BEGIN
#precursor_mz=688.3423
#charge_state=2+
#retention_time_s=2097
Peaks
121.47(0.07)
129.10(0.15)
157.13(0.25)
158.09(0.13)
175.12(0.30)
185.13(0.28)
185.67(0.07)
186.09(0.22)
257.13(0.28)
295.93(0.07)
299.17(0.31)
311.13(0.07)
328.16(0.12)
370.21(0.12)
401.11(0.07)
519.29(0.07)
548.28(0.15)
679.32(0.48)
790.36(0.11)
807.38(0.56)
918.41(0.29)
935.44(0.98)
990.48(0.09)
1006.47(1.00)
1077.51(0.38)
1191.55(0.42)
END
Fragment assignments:
1006.47 y9+
935.44 y8+
807.38 y7+
679.32 y6+
1191.55 y11+
1077.51 y10+
299.17 b3+
175.12 y1+
918.41 y8-NH3+
185.13 b2+
257.13 int QQ
157.13 a2+
186.09 int AN
548.28 y5+
158.09 y1-NH3+
370.21 b4+
328.16 int AQQ
Rank 1: IANAAQQMSNATR, firm
Mods: none | Matched intensity: 89% | Measured neutral mass: 1374.670 Da | Residues whose order the peaks leave open: I1-A2, S9-T12

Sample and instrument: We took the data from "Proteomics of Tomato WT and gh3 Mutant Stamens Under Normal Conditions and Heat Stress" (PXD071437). Sample species: Solanum lycopersicum. Stamens ground, lysed in SDT buffer, FASP tryptic digestion, nano-UPLC coupled to Q Exactive Plus orbitrap mass spectrometer. Experimental condition: strain: Micro-Tom; material: stamens from 10 mm floral buds. Protein digestion was performed with trypsin.